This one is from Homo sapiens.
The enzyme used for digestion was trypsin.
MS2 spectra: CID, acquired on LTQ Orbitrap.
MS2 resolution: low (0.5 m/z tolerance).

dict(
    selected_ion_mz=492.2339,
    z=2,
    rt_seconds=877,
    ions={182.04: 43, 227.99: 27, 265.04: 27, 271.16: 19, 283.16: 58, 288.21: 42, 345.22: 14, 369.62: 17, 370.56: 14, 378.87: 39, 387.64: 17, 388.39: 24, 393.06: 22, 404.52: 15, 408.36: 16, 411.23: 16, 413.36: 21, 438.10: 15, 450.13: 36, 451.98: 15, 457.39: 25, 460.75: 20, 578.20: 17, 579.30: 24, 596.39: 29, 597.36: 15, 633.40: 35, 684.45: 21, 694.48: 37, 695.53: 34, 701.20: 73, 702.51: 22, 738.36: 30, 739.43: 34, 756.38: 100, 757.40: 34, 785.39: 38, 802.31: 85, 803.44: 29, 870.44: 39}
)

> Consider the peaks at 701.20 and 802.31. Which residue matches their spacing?
Spacing 101.11 -> threonine (T), residue mass 101.05.

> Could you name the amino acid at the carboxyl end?
Residue: tyrosine (Y).

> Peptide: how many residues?
It contains 8 residues.

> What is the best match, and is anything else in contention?
INC[+57.0215]QGKTY (99%)

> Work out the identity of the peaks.
756.38 y6
802.31 b7
701.20 b6
283.16 y2
182.04 y1
378.87 y6^2
870.44 y7
757.40 y6 iso1
596.39 y5
803.44 b7 iso1
227.99 b2
579.30 y5-NH3
388.39 b3
684.45 b6-NH3
411.23 y3
597.36 y5 iso1

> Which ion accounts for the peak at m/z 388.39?
That peak, m/z 388.39, is b3: the first 3 residues (INC), charge 1+.

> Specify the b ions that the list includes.
b2, b3, b6 and b7.